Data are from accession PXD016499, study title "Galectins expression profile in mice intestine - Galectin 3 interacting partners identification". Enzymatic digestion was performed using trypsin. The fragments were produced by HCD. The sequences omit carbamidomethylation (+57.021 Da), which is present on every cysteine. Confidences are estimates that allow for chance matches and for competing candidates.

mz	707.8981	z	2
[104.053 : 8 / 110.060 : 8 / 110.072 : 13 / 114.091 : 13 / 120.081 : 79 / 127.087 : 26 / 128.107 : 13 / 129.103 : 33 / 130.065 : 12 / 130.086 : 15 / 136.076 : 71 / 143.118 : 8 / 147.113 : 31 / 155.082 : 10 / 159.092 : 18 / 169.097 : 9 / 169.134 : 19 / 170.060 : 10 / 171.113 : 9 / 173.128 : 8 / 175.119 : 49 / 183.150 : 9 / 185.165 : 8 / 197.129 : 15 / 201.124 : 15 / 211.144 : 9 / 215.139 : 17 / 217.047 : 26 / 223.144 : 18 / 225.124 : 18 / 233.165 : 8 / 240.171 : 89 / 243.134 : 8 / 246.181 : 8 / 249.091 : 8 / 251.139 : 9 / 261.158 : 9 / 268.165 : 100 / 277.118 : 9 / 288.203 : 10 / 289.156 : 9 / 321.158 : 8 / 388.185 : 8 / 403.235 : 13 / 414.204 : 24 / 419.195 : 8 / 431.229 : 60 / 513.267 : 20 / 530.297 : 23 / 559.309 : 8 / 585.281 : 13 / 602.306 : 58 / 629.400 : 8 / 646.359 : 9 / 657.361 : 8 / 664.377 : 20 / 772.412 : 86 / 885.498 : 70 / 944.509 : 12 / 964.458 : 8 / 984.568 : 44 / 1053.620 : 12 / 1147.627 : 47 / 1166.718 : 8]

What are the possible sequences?
* [+26.0157]-QLYVLGLPAMQR [0.85]

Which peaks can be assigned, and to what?
104.05 → immonium M
127.09 → a1
136.08 → immonium Y
143.12 → int(LG-CO)
155.08 → b1
169.10 → int(PA)
171.11 → int(LG)
175.12 → y1
183.15 → int(LP-CO)
211.14 → int(LP)
240.17 → a2
251.14 → b2-NH3
268.17 → b2
403.24 → a3
414.20 → b3-NH3
431.23 → b3
513.27 → b4-NH3
530.30 → b4
585.28 → y5-NH3
602.31 → y5
772.41 → y7
885.50 → y8
984.57 → y9
1147.63 → y10

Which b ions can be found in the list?
b1, b2, b3 and b4.